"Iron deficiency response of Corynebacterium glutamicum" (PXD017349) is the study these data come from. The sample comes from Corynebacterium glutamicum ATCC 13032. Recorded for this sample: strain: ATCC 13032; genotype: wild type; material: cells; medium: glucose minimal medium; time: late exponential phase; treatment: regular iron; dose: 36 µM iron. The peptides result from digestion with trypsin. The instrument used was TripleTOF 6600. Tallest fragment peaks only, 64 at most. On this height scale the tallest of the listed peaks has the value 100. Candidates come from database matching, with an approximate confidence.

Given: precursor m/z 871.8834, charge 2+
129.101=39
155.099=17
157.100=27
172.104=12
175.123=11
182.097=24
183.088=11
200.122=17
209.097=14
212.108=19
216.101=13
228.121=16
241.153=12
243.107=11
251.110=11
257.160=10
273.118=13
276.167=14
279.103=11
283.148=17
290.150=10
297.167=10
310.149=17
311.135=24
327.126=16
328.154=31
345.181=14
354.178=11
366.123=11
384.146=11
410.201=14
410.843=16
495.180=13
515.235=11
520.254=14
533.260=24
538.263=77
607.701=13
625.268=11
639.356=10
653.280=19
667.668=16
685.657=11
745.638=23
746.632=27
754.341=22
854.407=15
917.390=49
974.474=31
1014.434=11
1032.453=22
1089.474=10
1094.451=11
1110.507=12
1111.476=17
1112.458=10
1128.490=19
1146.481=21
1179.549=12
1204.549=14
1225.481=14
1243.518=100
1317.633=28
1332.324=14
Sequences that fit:
#1 GVAGNTPNDYTDFTRD: secure
Formula: C73H107N21O29
Share of listed intensity explained: 33%
Bond coverage: 8 of 15
Protein's organism: Corynebacterium glutamicum
Peaks accounted for:
- y10, 1243.518
- y4, 538.263
- y7, 917.390
- a2, 129.101
- b2, 157.100
- y6, 754.341
- y9, 1146.481
- y5, 653.280
- y4-H2O, 520.254
- y2-NH3, 273.118
- y8-H2O, 1014.434
- y2, 290.150